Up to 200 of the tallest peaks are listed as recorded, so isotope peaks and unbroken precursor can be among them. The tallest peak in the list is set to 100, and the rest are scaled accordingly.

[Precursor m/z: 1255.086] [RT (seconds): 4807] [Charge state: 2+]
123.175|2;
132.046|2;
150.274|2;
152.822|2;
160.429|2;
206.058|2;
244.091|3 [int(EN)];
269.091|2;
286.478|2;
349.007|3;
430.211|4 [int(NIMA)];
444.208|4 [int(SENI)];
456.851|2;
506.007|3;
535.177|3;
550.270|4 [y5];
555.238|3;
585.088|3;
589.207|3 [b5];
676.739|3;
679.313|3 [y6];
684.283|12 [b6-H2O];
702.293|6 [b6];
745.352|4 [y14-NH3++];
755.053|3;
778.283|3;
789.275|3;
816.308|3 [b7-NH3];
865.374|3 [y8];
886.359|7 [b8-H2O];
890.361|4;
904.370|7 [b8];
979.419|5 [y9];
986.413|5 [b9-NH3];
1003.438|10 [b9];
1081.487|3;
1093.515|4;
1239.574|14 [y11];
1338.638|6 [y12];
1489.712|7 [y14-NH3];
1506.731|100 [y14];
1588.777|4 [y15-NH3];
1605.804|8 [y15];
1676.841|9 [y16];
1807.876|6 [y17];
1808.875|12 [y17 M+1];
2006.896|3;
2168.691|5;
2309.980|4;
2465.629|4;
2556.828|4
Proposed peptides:
#1 EESENIMAVPAVFLNGEEFGNGR 0.99
Modifications: none | Chemical formula: C108H165N29O38S | Calculated mass: 2508.1591 Da | Intensity explained: 77% | Cleavages seen: 11 of 22 | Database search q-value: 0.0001 | Protein's organism: Staphylococcus aureus | Order not shown by the fragments: E1-N5, P10-A11, F13-L14, G16-E17, F19-R23

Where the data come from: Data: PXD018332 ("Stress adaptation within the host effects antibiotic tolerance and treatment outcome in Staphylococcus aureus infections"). The sample originates from Staphylococcus aureus. Recorded for this sample: extract: insoluble protein fraction, trypsin digest. The proteins were cleaved with trypsin. Instrument = Q Exactive.